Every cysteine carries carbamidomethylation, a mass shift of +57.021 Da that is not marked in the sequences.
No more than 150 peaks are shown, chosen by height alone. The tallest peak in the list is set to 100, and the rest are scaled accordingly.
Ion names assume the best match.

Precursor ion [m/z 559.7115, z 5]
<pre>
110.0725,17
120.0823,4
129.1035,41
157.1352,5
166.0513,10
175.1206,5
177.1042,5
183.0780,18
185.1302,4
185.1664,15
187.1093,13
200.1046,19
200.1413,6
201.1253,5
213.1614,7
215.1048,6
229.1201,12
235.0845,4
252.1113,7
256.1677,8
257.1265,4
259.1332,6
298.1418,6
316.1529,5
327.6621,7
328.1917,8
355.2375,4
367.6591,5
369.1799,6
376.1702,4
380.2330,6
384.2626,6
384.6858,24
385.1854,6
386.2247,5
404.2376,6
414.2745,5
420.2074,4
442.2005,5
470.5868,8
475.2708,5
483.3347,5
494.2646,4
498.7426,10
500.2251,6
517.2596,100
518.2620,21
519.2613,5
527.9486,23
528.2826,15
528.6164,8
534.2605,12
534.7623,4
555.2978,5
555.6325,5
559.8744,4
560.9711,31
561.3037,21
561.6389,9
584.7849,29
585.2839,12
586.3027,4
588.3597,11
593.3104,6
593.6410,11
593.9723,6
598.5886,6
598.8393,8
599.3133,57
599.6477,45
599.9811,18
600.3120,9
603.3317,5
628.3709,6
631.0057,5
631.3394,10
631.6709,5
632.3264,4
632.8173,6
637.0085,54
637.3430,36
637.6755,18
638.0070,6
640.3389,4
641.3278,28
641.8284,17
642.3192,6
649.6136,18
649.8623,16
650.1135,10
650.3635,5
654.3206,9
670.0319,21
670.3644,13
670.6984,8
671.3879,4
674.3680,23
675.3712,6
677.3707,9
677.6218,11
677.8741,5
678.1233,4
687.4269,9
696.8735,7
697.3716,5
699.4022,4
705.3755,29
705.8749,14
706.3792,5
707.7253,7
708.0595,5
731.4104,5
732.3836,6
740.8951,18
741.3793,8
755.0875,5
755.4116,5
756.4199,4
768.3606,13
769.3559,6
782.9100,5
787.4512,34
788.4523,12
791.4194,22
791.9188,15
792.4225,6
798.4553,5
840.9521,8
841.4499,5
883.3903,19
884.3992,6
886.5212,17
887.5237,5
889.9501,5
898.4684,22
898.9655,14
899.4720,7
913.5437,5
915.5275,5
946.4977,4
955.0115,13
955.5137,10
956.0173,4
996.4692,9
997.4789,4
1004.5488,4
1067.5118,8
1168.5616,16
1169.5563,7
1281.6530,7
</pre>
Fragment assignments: 175.1206 [y1 +R], 420.2074 [y3 +MN], 517.2596 [y4 +P], 259.1332 [y4²⁺], 654.3206 [y5 +H], 327.6621 [y5²⁺], 768.3606 [y6 +N], 384.6858 [y6²⁺], 883.3903 [y7 +D], 442.2005 [y7²⁺], 996.4692 [y8 +I], 498.7426 [y8²⁺], 1067.5118 [y9 +A], 534.2605 [y9²⁺], 1168.5616 [y10 +T], 584.7849 [y10²⁺], 1281.6530 [y11 +L], 641.3278 [y11²⁺], 705.3755 [y12²⁺ +K], 470.5868 [y12³⁺], 740.8951 [y13²⁺ +A], 494.2646 [y13³⁺], 791.4194 [y14²⁺ +T], 527.9486 [y14³⁺], 840.9521 [y15²⁺ +V], 898.4684 [y16²⁺ +D], 599.3133 [y16³⁺], 955.0115 [y17²⁺ +I], 637.0085 [y17³⁺], 1004.5488 [y18²⁺ +V], 670.0319 [y18³⁺], 707.7253 [y19³⁺ +L], 731.4104 [y20³⁺ +A], 755.0875 [y21³⁺ +A], 200.1046 [b2 +AQ], 257.1265 [b3 +G], 603.3317 [b6 +FKA], 674.3680 [b7 +A], 787.4512 [b8 +L], 886.5212 [b9 +V], 376.1702 [y6-NH3²⁺], 632.3264 [y11-H2O²⁺], 632.8173 [y11-NH3²⁺], 732.3836 [y13-NH3²⁺], 782.9100 [y14-NH3²⁺], 889.9501 [y16-NH3²⁺], 946.4977 [y17-NH3²⁺], 183.0780 [b2-NH3], 586.3027 [b6-NH3], 598.8393 [b12-NH3²⁺], 157.1352 [int AL-CO], 185.1302 [int AL], 185.1664 [int LV-CO], 187.1093 [int DV-CO], 200.1413 [int KA], 201.1253 [int VT], 213.1614 [int LV], 215.1048 [int DV], 229.1201 [int ID], 252.1113 [int NH], 256.1677 [int AAL], 298.1418 [int DVT-H2O], 316.1529 [int DVT], 328.1917 [int VID], 355.2375 [int AALV], 384.2626 [int KAAL], 414.2745 [int TAKL], 110.0725 [Imm-H], 120.0823 [Imm-F], 385.1854 [y6²⁺ 13C], 518.2620 [y4 13C], 519.2613 [y4 13C2], 528.2826 [y14³⁺ 13C], 528.6164 [y14³⁺ 13C2], 534.7623 [y9²⁺ 13C], 585.2839 [y10²⁺ 13C], 599.6477 [y16³⁺ 13C], 599.9811 [y16³⁺ 13C2], 600.3120 [y16³⁺ 13C3], 637.3430 [y17³⁺ 13C], 637.6755 [y17³⁺ 13C2], 638.0070 [y17³⁺ 13C3], 641.8284 [y11²⁺ 13C], 670.3644 [y18³⁺ 13C], 670.6984 [y18³⁺ 13C2], 675.3712 [b7 13C], 705.8749 [y12²⁺ 13C], 706.3792 [y12²⁺ 13C2], 708.0595 [y19³⁺ 13C], 788.4523 [b8 13C], 791.9188 [y14²⁺ 13C], 792.4225 [y14²⁺ 13C2], 841.4499 [y15²⁺ 13C], 884.3992 [y7 13C], 887.5237 [b9 13C], 898.9655 [y16²⁺ 13C], 899.4720 [y16²⁺ 13C2], 955.5137 [y17²⁺ 13C], 956.0173 [y17²⁺ 13C2], 997.4789 [y8 13C], 1169.5563 [y10 13C]
Best match: AQGFKAALVIDVTAKLTAIDNHPMNR
How sure: near certain, 99%
Mods: none
Formula: C123H204N36O36S
Theoretical neutral mass: 2793.4960 Da
Share of listed intensity explained: 76%

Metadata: The biological material was derived from Homo sapiens. For digestion, trypsin was used. Which fragmentation method? HCD.